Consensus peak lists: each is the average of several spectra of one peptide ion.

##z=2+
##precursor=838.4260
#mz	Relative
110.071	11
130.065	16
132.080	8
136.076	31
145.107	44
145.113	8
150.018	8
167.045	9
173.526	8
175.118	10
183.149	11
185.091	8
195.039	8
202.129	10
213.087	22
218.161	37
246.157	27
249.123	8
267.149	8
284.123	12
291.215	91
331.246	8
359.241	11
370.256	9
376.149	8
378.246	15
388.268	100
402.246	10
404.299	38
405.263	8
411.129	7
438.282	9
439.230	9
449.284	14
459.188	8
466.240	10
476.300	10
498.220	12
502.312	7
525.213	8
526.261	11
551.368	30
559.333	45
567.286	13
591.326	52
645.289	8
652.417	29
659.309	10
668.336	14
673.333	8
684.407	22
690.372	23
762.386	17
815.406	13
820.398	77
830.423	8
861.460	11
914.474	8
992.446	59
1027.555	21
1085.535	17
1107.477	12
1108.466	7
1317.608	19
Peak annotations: imm. Y (136.08); whole tag (145.11); y1 (175.12); a1 (218.16); b1 (246.16); a2 (331.25); b2 (359.24); b3-H2O (438.28); y3 (439.23); internal-PIDGD (498.22); y4 (526.26); b4-H2O (551.37); internal-PIDGDF (645.29); y11^2 (659.31); y5 (673.33); b5 (684.41); y6 (820.40); y8 (992.45); y9 (1107.48); y9 M+1 (1108.47); y11 (1317.61)
Sequence: [iTRAQ4plex]-TIPIDGDFFSYTR (prob. 99%)
Modifications: an iTRAQ 4-plex tag on the N-terminus
Intensity explained: 38%
Backbone bonds with an ion: 9 of 12

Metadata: This sample is of Plasmodium falciparum origin. Fragmentation = HCD.